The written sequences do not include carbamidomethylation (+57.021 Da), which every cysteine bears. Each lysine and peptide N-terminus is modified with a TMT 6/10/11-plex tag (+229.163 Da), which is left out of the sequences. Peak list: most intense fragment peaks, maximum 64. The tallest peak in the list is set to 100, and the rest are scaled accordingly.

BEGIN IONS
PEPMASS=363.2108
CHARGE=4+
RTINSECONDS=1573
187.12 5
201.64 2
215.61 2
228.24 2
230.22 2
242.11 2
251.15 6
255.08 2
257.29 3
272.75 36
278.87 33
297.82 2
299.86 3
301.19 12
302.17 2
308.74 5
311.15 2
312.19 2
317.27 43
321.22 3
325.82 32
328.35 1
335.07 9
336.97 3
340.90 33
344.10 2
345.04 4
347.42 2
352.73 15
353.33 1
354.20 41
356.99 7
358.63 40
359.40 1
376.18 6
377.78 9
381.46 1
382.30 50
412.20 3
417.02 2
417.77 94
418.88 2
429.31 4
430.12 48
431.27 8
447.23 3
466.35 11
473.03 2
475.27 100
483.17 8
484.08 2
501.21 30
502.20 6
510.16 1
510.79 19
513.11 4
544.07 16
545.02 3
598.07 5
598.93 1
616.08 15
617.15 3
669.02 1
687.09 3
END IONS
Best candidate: AEADALHHK (high)
PTMs: only the fixed ones
Share of listed intensity explained: 75%
Bonds covered: 8 of 8
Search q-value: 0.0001
Measured neutral mass: 1448.814 Da
Peak annotations: 376.18 (y1 +K) | 513.11 (y2 +H) | 325.82 (y3++ +H) | 382.30 (y4++ +L) | 417.77 (y5++ +A) | 278.87 (y5+++) | 475.27 (y6++ +D) | 317.27 (y6+++) | 510.79 (y7++ +A) | 340.90 (y7+++) | 301.19 (b1 +A) | 430.12 (b2 +E) | 501.21 (b3 +A) | 616.08 (b4 +D) | 308.74 (b4++) | 344.10 (b5++ +A) | 466.35 (y6-H2O++) | 412.20 (b2-H2O) | 483.17 (b3-H2O) | 335.07 (b5-H2O++ or y7-H2O+++) | 358.63 (precursor-H2O++++) | 431.27 (b2 iso1) | 484.08 (b3-H2O iso1) | 502.20 (b3 iso1) | 617.15 (b4 iso1)

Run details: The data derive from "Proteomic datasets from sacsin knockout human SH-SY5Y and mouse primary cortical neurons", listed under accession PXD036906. organism=Mus musculus. enzyme=trypsin. Fragment ions were generated by CID. Fragments were measured at unit resolution, so match them within 0.5 m/z.